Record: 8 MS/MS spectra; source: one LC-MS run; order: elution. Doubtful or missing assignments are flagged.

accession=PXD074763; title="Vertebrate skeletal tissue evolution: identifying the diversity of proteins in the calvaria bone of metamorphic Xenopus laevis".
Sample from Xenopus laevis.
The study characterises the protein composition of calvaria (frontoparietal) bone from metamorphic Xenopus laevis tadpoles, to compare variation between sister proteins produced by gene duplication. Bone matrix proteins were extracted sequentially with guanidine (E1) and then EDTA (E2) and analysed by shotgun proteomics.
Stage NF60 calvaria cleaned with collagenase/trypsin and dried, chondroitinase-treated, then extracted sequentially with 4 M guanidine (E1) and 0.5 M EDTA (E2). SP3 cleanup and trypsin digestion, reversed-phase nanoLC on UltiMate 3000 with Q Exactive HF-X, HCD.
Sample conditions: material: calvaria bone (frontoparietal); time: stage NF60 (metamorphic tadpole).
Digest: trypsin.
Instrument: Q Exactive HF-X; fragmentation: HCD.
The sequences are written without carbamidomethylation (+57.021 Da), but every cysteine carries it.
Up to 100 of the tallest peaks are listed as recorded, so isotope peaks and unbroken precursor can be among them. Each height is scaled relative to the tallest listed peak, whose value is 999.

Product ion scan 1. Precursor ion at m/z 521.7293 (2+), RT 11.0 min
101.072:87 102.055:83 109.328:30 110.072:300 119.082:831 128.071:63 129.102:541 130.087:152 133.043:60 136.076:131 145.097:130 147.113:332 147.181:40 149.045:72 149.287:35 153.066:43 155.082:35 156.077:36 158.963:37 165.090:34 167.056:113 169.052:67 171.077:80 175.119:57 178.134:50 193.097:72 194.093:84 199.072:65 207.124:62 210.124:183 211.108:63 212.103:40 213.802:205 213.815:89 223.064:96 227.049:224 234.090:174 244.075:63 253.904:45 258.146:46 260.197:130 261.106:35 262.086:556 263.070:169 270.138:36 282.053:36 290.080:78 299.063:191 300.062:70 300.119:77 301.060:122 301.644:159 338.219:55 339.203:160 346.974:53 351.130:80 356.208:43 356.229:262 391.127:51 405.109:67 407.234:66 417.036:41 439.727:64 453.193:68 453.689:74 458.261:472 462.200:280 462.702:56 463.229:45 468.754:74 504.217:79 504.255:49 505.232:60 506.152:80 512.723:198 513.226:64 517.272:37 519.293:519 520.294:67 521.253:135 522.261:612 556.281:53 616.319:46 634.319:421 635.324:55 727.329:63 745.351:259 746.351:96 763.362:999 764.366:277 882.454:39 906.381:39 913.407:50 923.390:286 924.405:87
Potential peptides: unidentified

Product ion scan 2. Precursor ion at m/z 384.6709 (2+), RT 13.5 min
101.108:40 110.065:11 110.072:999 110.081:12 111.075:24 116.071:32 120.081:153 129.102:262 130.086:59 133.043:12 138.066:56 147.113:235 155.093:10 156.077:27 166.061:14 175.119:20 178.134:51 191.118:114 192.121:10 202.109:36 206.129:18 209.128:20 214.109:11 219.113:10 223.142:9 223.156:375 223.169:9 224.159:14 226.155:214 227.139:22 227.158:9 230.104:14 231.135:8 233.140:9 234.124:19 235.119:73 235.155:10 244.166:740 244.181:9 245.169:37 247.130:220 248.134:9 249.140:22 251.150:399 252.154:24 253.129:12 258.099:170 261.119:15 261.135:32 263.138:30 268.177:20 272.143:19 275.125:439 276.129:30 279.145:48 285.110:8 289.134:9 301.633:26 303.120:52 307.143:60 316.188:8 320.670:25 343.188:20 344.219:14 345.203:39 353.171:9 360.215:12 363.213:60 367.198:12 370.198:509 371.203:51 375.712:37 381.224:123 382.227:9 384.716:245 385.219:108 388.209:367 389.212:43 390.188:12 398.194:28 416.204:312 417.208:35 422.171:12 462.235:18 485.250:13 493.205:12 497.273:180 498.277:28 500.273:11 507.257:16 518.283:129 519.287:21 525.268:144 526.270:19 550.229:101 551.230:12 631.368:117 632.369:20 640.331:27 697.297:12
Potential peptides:
1. AFGADCK | 0.90
Fragment ions: imm K 101.11 | imm F 120.08 | y1-18 129.10 | y1-17 130.09 | imm C(cam) 133.04 | y1 147.11 | a2 191.12 | a2 M+1 192.12 | b2 219.11 | y2-18 289.13 | y2 307.14 | y3 422.17 | y4 493.21 | y5 550.23 | y5 M+1 551.23 | y6 697.30

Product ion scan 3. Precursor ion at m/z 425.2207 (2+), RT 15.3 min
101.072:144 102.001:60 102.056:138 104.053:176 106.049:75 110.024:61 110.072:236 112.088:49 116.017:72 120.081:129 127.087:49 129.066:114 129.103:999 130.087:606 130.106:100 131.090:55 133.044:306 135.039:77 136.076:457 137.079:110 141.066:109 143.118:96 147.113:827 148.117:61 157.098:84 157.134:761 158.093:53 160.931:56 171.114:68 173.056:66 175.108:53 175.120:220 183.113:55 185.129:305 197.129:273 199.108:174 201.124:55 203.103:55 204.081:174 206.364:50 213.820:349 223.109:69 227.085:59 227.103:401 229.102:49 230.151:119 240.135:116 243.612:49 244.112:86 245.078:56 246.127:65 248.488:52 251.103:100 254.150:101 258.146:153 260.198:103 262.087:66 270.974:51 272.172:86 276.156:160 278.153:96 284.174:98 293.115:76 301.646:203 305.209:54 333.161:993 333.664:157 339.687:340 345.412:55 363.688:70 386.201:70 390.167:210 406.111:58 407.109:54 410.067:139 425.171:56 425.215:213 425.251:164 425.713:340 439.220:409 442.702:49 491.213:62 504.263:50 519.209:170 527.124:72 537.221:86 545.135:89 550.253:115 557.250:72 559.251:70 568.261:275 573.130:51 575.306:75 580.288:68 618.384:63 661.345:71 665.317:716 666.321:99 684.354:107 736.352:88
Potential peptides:
1. LAPEYEK | 0.98
Fragment ions: imm E 102.06 | y1-18 129.10 | y1-17 130.09 | y1-18 M+1 130.11 | y1-17 M+1 131.09 | imm Y 136.08 | imm Y M+1 137.08 | y1 147.11 | y1 M+1 148.12 | a2 157.13 | b2 185.13 | y2-18 258.15 | y2 276.16 | y5^2+ 333.16 | y5^2+ M+1 333.66 | PEY internal 390.17 | y3 439.22 | PEYE internal 519.21 | y4-18 550.25 | y4 568.26 | y5 665.32 | y5 M+1 666.32 | y6 736.35

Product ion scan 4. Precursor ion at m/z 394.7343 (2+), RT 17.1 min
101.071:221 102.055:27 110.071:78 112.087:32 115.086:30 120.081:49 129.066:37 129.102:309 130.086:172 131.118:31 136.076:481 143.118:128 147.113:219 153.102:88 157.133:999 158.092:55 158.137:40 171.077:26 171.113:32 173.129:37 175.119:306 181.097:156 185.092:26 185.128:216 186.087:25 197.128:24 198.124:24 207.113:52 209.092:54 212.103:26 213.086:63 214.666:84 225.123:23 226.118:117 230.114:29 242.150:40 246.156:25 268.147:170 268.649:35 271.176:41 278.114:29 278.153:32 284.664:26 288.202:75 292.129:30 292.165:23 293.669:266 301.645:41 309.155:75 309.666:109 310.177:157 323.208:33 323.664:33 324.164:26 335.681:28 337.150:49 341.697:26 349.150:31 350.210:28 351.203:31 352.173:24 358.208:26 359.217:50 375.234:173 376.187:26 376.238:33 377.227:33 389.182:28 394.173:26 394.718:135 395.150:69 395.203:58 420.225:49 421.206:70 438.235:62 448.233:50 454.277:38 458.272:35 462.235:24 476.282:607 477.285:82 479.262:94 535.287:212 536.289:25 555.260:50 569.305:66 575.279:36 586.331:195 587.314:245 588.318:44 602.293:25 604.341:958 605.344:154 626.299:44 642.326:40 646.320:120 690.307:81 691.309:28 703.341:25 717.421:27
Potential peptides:
1. ALQTSLR | 0.98
Fragment ions: imm Q 101.07 | imm R-17 112.09 | a2 157.13 | y1-17 158.09 | a2 M+1 158.14 | y1 175.12 | b2 185.13 | QT-18 internal 212.10 | QT internal 230.11 | LQ internal 242.15 | y2-17 271.18 | y2 288.20 | y5-18^2+ 293.67 | y6-18^2+ 350.21 | y3-17 358.21 | y6^2+ 359.22 | y3 375.23 | y3 M+1 376.24 | y4-18 458.27 | y4 476.28 | y4 M+1 477.29 | y5-18 586.33 | y5-17 587.31 | y5-17 M+1 588.32 | y5 604.34 | y5 M+1 605.34 | y6 717.42

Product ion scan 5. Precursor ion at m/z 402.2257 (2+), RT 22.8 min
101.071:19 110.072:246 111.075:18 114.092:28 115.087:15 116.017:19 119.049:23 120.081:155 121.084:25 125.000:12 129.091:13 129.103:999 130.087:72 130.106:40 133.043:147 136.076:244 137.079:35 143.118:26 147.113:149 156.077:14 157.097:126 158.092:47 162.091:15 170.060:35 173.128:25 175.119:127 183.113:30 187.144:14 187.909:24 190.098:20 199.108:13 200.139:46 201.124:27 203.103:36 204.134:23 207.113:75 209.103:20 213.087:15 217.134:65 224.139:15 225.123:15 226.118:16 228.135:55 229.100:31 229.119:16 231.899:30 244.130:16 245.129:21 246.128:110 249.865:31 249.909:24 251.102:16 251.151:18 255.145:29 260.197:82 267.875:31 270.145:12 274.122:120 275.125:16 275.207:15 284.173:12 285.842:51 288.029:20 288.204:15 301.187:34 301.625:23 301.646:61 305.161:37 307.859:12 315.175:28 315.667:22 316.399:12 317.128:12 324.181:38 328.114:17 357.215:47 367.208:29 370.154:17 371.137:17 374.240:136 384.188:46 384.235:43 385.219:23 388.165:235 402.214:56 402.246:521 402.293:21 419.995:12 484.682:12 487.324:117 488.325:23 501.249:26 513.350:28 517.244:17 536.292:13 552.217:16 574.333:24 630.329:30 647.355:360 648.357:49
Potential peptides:
1. GVCLNLK | 0.70
Fragment ions: a2 129.10 | y1-17 130.09 | a2 M+1 130.11 | imm C(cam) 133.04 | y1 147.11 | b2 157.10 | LN-28 internal 200.14 | LN internal 228.14 | CL-28 internal 246.13 | y2 260.20 | CL internal 274.12 | CL internal M+1 275.13 | y5-17^2+ 315.67 | b3 317.13 | y5^2+ 324.18 | y3-17 357.22 | y3 374.24 | CLN internal 388.17 | y4 487.32 | y4 M+1 488.33 | CLNL internal 501.25 | y5-17 630.33 | y5 647.36 | y5 M+1 648.36

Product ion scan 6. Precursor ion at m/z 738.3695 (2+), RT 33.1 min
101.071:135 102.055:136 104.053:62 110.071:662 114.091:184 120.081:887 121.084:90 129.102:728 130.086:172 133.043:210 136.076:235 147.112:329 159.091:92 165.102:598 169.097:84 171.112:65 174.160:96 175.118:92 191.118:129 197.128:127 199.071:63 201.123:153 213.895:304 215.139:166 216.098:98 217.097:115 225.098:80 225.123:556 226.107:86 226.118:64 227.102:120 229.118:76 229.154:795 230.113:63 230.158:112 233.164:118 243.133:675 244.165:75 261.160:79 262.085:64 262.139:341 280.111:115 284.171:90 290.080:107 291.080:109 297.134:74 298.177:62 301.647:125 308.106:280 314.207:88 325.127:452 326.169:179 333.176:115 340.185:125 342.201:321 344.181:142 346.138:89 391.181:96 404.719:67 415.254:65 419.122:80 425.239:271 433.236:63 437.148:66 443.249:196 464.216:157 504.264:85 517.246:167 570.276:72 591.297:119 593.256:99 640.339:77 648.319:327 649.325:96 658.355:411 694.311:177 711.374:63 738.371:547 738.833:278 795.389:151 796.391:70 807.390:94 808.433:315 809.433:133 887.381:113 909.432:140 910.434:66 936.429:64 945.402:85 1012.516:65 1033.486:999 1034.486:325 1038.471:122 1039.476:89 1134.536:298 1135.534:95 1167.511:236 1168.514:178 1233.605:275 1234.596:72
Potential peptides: unassigned

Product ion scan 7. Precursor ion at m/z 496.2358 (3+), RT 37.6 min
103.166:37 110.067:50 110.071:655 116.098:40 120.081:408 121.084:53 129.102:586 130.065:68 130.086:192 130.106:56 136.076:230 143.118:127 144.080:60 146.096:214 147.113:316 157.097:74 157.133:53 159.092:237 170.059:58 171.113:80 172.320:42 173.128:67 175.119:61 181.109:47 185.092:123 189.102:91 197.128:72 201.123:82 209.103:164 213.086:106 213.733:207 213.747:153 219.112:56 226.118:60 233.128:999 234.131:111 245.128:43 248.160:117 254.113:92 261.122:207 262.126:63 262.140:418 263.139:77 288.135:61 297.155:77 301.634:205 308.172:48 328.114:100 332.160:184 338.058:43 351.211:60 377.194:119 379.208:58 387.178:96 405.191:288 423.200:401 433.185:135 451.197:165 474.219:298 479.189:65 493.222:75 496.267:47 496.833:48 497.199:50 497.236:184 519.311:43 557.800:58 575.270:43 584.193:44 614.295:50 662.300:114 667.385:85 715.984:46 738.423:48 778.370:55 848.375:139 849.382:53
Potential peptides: unidentified

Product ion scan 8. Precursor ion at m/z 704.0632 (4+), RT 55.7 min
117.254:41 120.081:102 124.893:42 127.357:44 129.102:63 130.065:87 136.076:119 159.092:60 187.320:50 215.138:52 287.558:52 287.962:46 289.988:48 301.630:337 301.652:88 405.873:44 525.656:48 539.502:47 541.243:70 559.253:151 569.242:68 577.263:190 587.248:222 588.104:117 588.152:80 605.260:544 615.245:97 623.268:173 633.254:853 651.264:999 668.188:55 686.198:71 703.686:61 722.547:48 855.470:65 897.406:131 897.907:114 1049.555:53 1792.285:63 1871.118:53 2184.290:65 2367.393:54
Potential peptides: no peptide assigned